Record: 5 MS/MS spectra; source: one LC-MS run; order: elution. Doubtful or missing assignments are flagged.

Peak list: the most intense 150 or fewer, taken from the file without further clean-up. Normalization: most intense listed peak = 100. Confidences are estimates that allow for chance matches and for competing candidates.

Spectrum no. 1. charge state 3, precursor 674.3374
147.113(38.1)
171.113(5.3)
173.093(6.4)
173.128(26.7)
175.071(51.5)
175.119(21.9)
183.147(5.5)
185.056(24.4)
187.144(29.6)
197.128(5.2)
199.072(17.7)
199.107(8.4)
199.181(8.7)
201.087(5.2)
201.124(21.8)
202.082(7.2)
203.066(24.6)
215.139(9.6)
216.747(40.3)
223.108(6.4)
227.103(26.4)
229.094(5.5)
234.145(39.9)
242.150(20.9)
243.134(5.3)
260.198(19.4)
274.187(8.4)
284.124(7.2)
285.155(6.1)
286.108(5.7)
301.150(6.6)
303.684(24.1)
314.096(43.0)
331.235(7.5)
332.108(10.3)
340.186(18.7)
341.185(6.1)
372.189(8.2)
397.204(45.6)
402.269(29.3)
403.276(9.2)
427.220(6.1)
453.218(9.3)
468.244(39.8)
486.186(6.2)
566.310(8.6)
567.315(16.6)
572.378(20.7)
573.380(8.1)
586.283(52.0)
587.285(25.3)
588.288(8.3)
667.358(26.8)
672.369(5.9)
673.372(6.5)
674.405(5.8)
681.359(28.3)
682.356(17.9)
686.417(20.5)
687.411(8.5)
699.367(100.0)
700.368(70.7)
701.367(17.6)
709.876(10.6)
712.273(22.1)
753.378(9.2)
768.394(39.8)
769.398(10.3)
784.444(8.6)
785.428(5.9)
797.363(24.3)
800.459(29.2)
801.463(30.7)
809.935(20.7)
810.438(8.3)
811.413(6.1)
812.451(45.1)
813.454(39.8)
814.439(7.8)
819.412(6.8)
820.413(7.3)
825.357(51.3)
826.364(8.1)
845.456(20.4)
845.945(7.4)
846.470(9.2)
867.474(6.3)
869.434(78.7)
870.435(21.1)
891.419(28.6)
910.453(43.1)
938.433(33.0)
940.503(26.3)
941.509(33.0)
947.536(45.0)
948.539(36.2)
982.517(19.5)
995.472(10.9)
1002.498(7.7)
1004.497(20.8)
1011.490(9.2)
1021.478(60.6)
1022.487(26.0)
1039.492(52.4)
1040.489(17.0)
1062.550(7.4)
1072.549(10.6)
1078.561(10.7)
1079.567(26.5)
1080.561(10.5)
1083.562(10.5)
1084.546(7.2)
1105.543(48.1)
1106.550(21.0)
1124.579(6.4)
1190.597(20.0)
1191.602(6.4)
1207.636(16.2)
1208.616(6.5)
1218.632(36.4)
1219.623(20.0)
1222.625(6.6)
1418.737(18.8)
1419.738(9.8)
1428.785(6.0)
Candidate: no confident match
Observed mass: 2019.990 Da

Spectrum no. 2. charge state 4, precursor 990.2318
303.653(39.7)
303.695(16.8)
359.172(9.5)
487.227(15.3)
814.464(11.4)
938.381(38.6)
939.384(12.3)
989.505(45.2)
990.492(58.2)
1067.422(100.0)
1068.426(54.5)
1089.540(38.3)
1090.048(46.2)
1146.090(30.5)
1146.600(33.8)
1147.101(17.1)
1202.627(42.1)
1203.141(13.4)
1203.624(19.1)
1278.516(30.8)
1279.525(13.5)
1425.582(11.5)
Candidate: RSESTFDDEPNFQLLAESYGISHYKLDNPLTLEK selected as M+1 (possible); or RSESTFDDEPNFQ[+0.9840]LLAESYGISHYKLDNPLTLEK (unlikely)
Observed mass: 3956.898 Da (M+1 peak)
Identified fragments, assuming the first: int. PNF at 359.172 | int. PNFQ at 487.227 | y7 at 814.464 | b8 at 938.381 | b8 13C at 939.384 | b9 at 1067.422 | b9 13C at 1068.426 | y19^2+ at 1089.540 | y19^2+ 13C at 1090.048 | y20^2+ at 1146.090 | y20^2+ 13C at 1146.600 | y20^2+ 13C2 at 1147.101 | y21^2+ at 1202.627 | b11 at 1278.516 | b11 13C at 1279.525 | b12 at 1425.582

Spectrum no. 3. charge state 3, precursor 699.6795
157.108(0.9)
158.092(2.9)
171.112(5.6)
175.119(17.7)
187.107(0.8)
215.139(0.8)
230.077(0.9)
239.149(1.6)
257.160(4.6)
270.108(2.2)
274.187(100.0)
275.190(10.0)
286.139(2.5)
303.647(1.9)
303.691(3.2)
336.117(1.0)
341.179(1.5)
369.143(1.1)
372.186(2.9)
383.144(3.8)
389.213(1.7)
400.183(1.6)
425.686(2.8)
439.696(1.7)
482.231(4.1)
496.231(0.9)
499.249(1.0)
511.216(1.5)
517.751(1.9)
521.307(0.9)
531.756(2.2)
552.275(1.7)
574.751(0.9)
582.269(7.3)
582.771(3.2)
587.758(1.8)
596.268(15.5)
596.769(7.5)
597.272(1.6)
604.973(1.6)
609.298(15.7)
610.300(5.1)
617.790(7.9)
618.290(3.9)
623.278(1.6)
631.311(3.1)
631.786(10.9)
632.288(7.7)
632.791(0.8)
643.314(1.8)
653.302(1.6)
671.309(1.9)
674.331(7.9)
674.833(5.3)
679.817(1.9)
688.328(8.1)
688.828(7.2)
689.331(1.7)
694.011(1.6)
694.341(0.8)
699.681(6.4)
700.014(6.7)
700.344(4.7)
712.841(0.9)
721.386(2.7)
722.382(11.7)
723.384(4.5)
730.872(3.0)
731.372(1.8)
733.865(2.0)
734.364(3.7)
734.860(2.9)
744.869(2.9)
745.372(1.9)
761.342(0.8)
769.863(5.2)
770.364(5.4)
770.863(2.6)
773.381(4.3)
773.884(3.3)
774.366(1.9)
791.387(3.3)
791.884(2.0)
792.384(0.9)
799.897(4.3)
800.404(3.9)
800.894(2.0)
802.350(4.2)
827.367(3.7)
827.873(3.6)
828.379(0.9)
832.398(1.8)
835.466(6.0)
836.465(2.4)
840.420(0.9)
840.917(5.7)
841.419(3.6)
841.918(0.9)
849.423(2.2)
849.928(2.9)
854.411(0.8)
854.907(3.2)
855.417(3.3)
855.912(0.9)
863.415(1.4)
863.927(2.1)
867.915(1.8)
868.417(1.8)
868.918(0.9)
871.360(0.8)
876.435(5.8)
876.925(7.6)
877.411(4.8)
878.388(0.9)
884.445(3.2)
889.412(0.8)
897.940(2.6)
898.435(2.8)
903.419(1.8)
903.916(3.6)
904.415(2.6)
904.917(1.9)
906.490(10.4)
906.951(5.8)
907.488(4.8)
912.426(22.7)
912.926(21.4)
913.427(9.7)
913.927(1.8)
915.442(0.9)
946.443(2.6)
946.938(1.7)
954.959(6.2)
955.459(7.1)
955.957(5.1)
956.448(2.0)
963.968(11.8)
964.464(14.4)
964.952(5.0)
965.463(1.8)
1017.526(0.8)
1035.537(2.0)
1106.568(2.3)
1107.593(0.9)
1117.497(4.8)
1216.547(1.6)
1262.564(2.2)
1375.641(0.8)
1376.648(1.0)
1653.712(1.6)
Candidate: unknown
Observed mass: 2096.017 Da

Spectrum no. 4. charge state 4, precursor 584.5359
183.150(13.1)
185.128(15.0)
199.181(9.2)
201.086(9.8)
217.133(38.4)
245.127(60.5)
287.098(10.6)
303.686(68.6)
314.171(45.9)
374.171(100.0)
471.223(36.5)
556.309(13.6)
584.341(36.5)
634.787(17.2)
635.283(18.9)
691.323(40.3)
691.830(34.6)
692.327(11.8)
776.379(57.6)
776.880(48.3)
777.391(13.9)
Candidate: IAELGNDAGIIGAASLAHQFLES with a calcium ion in place of two protons (+37.947 Da); the site is not settled (possible)
Observed mass: 2334.114 Da
Identified fragments: b2 at 185.128 | int. GND at 287.098 | b3 at 314.171 | y12^2+ at 634.787 | y12^2+ 13C at 635.283 | y13^2+ at 691.323 | y13^2+ 13C at 691.830 | y13^2+ 13C2 at 692.327 | y15^2+ at 776.379 | y15^2+ 13C at 776.880

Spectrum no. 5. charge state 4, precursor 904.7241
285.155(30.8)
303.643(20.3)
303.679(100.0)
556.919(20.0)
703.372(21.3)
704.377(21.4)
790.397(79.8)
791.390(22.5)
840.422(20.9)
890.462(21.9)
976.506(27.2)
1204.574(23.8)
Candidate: ANVLVEDVN[+0.9840]GKVETIDPLFTAIADLSVSVSDLNR selected as M+1 (possible)
Observed mass: 3614.867 Da (M+1 peak)
Identified fragments: b3 at 285.155 | y6 at 703.372 | y6 13C at 704.377 | y7 at 790.397 | b16-H2O^2+ at 840.422 | y9 at 976.506

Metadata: This sample is of Streptococcus mutans serotype C origin. Recorded for this sample: material: cytoplasmic membrane; medium: Terleckyj defined medium; genotype: wild type. Digestion: trypsin. Data acquired on Q Exactive HF.